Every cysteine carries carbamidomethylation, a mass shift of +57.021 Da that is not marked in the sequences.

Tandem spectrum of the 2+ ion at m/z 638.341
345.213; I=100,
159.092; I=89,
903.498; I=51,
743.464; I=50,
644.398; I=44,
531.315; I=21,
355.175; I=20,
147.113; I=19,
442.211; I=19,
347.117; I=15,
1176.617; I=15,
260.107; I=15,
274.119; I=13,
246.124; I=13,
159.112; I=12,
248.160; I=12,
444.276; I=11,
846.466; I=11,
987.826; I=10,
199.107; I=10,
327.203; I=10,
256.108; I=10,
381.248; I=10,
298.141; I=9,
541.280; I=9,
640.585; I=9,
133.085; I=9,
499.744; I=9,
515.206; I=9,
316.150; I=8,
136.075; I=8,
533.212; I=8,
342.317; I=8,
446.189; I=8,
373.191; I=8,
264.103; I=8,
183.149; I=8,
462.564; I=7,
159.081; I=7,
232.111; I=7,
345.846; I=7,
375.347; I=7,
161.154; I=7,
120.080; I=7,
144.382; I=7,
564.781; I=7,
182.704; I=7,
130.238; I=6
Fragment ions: 147.113 y1 +K | 248.160 y2 +T | 345.213 y3 +P | 444.276 y4 +V | 531.315 y5 +S | 644.398 y6 +I | 743.464 y7 +V | 903.498 y8 +C | 1176.617 y10 +SW | 373.191 b3 +VSW | 533.212 b4 +C | 327.203 y3-H2O | 355.175 b3-H2O | 515.206 b4-H2O | 159.112 a2 | 199.107 internal PT | 232.111 internal CV-CO | 246.124 internal SW-CO | 256.108 internal SW-H2O | 260.107 internal CV | 274.119 internal SW | 347.117 internal WC | 446.189 internal WCV | 159.092 immonium W
Possible sequences: {"VSWCVISVPTK": "confident"}
PTMs: only the fixed ones
Calculated mass: 1274.6693 Da
Explained intensity: 74%
Bond coverage: 9 of 10
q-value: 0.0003
Observed mass: 1274.667 Da
Order not fixed by the main ion series: S2-W3

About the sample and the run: Protease: trypsin. Fragment spectra were generated by HCD and measured on Q Exactive HF.